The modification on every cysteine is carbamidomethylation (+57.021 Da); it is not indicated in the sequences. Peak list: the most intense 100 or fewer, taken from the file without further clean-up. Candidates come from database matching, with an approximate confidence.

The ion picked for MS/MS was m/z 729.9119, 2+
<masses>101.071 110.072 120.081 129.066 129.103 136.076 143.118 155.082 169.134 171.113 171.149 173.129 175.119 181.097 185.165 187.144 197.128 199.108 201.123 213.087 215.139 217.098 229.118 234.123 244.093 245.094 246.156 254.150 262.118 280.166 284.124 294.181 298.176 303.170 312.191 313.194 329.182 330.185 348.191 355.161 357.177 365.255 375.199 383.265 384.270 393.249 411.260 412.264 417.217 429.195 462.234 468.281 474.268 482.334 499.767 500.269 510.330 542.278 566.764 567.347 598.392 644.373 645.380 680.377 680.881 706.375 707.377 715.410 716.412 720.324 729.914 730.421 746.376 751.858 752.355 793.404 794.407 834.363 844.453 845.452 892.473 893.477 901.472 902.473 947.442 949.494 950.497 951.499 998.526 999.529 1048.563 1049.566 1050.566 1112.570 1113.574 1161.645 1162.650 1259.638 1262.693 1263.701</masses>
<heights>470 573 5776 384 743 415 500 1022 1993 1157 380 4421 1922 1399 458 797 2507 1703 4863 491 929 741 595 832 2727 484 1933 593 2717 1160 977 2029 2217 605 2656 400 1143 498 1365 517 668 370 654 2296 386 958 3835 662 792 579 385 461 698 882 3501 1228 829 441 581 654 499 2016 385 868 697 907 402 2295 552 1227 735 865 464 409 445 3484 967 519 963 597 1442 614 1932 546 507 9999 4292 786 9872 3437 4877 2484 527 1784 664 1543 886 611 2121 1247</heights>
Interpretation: VPTLVGVSSLTTER (prob. 99%)
Mods: none
Mass error: +0.2 ppm
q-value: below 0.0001
Organism: Myxococcus xanthus
Measured neutral mass: 1457.809 Da
Stretches of unproven order: S9-E13
Peak identities:
m/z 169.134: a2
m/z 175.119: y1
m/z 197.128: b2
m/z 280.166: b3-H2O
m/z 294.181: int(PTL-H2O)
m/z 298.176: b3
m/z 312.191: int(PTL)
m/z 313.194: int(PTL) 13C
m/z 383.265: a4
m/z 384.270: a4 13C
m/z 393.249: b4-H2O
m/z 411.260: b4
m/z 412.264: b4 13C
m/z 468.281: int(PTLVG)
m/z 482.334: a5
m/z 510.330: b5
m/z 567.347: b6
m/z 680.377: y13++
m/z 680.881: y13++ 13C
m/z 706.375: y6
m/z 707.377: y6 13C
m/z 729.914: precursor++
m/z 730.421: precursor++ 13C
m/z 793.404: y7
m/z 794.407: y7 13C
m/z 892.473: y8
m/z 893.477: y8 13C
m/z 949.494: y9
m/z 950.497: y9 13C
m/z 951.499: y9 13C2
m/z 1048.563: y10
m/z 1049.566: y10 13C
m/z 1050.566: y10 13C2
m/z 1161.645: y11
m/z 1162.650: y11 13C
m/z 1262.693: y12
m/z 1263.701: y12 13C
Likely co-fragmented peptide: SLFNPGEAGLVEAR, 2+, precursor 730.38. Ions: b2 201.123, y2 246.156, b3 348.191, y3 375.199, b4 462.234, y4 474.268, y6 644.373, y7 715.410, y8 844.453, y9 901.472, y10 998.526, y11 1112.570, y12 1259.638

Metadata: Organism of origin: Myxococcus xanthus DK 1622. Conditions of this sample: strain: DK1622 derivative. Digested with trypsin. Instrument used: Q Exactive.